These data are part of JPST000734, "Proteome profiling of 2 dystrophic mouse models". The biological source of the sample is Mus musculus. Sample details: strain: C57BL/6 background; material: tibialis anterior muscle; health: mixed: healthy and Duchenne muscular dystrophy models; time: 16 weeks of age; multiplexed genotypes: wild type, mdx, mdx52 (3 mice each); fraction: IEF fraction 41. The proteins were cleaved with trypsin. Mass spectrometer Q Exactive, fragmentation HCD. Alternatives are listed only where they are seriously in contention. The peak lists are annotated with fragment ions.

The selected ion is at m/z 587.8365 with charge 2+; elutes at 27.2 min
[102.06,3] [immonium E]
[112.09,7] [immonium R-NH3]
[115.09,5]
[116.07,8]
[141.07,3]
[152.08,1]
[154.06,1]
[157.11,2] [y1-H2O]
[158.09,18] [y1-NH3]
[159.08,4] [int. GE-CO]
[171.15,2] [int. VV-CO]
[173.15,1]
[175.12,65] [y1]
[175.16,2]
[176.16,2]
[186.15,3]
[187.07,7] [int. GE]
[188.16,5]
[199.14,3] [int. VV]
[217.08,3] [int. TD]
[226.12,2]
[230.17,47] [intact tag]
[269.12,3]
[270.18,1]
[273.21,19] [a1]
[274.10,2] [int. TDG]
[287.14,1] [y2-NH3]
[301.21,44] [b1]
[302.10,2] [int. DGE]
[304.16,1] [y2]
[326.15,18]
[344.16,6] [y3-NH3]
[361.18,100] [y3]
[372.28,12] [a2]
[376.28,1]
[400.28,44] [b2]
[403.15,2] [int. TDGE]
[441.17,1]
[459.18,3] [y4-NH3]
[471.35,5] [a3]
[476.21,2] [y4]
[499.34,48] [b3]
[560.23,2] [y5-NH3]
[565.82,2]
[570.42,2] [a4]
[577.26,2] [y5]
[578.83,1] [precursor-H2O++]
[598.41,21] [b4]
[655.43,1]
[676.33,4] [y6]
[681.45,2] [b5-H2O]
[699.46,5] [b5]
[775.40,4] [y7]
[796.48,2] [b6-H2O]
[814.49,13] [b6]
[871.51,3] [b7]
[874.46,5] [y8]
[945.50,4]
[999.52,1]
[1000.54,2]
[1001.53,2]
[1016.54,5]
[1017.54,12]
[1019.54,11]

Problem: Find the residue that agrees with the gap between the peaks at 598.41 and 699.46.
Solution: Taking the difference yields 101.05, in agreement with threonine (T), residue mass 101.05.

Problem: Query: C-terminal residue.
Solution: Arginine, i.e. R.

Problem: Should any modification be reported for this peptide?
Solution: Yes. Mods: a TMT 6/10/11-plex tag on the N-terminus.

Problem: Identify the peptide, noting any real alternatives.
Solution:
1. (tmt)-AVVVTDGER | 99%

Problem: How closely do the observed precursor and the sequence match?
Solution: Calculation gives m/z 587.8351, hence an error of +2.4 ppm.

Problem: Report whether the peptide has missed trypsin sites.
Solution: There are none.

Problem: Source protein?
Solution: NAD-dependent malic enzyme, mitochondrial (Me2, Q99KE1), residues 157 to 165; the same sequence is also encoded elsewhere (other genes: 1).